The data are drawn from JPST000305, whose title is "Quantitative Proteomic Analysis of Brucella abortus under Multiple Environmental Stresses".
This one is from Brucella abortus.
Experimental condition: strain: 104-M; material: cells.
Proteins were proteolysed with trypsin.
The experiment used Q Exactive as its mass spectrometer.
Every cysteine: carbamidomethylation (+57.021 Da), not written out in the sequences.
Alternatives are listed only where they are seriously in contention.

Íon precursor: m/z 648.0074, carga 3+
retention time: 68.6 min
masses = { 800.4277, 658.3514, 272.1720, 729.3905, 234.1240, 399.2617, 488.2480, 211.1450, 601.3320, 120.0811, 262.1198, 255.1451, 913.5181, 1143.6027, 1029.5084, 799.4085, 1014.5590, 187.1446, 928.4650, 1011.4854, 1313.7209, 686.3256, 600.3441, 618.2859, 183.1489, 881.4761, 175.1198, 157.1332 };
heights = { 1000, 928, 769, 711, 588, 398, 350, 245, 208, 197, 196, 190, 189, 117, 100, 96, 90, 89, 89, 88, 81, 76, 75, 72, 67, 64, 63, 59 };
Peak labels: 175.12 y(1), 272.17 y(2), 488.25 y(4), 601.33 y(5), 658.35 y(6), 729.39 y(7), 800.43 y(8), 913.52 y(9), 1014.56 y(10), 1143.60 y(11), 1313.72 y(13), 262.12 b(2), 686.33 b(8), 799.41 b(9), 928.47 b(10), 1029.51 b(11), 255.15 y(2)-NH3, 1011.49 b(11)-H2O, 234.12 a(2), 120.08 F immonium
Candidate: NFGGGPVGIETIAAGLSEPR (confidence 99%)
Modifications: none; Chemical formula: C85H136N24O28; From protein: Holliday junction branch migration complex subunit RuvB (ruvB, Q57BH8); Residues: 272-291; Organism: Brucella abortus; Neutral mass: 1941.000 Da; Stretches of unproven order: N1-F2, G3-V7, S17-E18